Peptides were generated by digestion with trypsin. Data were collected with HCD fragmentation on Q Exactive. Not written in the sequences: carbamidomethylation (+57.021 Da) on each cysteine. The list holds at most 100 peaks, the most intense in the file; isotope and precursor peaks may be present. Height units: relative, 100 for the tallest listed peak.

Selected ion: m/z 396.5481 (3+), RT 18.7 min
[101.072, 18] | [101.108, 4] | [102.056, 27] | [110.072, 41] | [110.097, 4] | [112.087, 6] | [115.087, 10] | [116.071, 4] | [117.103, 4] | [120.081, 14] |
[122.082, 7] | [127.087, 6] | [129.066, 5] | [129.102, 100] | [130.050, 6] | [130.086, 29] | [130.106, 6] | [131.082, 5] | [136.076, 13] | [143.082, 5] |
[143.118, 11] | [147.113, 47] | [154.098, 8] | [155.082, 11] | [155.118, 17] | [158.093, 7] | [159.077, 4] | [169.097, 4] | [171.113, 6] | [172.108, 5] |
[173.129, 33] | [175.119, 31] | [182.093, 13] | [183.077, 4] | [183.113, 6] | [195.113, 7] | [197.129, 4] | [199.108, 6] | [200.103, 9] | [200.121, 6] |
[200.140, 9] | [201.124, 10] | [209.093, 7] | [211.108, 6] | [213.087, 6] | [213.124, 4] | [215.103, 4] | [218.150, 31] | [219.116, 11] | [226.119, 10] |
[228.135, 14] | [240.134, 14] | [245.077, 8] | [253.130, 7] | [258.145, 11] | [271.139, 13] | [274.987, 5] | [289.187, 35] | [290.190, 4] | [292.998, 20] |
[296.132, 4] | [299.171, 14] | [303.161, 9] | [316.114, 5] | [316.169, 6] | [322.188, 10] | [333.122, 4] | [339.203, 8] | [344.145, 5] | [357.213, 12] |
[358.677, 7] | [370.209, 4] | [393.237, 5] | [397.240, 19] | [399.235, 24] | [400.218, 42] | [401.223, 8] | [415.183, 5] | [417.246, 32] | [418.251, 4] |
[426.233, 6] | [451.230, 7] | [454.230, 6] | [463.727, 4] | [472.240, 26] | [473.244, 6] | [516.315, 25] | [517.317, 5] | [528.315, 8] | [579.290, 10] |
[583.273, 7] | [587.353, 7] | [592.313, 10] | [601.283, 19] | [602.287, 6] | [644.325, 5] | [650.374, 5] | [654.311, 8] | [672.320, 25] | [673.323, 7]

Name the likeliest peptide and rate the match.
KEVDEAVQAAK - 98%

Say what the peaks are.
* 129.102 = y_1-H2O
* 147.113 = y_1
* 400.218 = y_4-NH3
* 289.187 = y_3
* 417.246 = y_4
* 218.150 = y_2
* 130.086 = y_1-NH3
* 102.056 = imm(E)
* 472.240 = b_4
* 516.315 = y_5
* 672.320 = b_6
* 399.235 = y_4-H2O
* 601.283 = b_5
* 101.072 = imm(Q)
* 240.134 = b_2-H2O
* 299.171 = int. AVQ
* 271.139 = int. QAA
* 357.213 = b_3
* 258.145 = b_2
* 201.124 = y_2-NH3
* 200.140 = y_2-H2O
* 654.311 = b_6-H2O
* 401.223 = y_4-NH3 13C
* 339.203 = b_3-H2O
* 583.273 = b_5-H2O
* 587.353 = y_6
* 673.323 = b_6 13C
* 454.230 = b_4-H2O
* 130.106 = y_1-H2O 13C
* 473.244 = b_4 13C
* 602.287 = b_5 13C
* 644.325 = a_6
* 517.317 = y_5 13C
* 316.114 = int. DEA
* 415.183 = int. VDEA
* 344.145 = int. EVD
* 418.251 = y_4 13C
* 370.209 = int. AVQA
* 290.190 = y_3 13C
* 101.108 = a_1

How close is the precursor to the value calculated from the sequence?
Calc. m/z 396.5471, error +2.6 ppm.

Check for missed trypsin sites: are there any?
1, located after K1.

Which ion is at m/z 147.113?
For m/z 147.113, the assignment is y_1: the last residue (K), charge 1+.